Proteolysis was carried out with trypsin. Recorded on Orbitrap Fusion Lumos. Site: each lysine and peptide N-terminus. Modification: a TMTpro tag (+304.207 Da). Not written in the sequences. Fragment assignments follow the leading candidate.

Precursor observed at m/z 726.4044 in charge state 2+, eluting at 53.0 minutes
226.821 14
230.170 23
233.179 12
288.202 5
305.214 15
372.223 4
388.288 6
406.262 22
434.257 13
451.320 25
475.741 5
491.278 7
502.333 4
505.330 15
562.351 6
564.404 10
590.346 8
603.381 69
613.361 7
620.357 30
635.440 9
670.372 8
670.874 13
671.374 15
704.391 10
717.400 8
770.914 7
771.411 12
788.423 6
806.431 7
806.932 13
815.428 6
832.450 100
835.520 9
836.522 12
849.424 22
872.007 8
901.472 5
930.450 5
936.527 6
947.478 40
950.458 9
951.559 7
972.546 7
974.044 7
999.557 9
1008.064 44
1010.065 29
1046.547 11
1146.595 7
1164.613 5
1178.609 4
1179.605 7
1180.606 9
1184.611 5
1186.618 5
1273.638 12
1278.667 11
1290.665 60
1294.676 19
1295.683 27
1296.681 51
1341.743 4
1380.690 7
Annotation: 288.20 y2; 502.33 y4; 603.38 y5; 832.45 y7; 947.48 y8; 1046.55 y9; 406.26 b1; 505.33 b2; 620.36 b3; 849.42 b5; 1164.61 b8; 372.22 y3-NH3; 815.43 y7-NH3; 930.45 y8-NH3; 1146.60 b8-H2O; 717.40 prec-H2O++; 305.21 intact tag
ID: TVN(+0.98)NDTLTIR
Posterior probability: 0.99
Could also be: none
PTMs: deamidation on N3 | Chemical formula: C55[13C]7H107N15[15N]2O22 | Monoisotopic mass: 1450.7952 Da | Error: -0.7 ppm | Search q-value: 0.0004 | Observed mass: 1450.794 Da | Order not shown by the fragments: N4-D5, L7-T8, I9-R10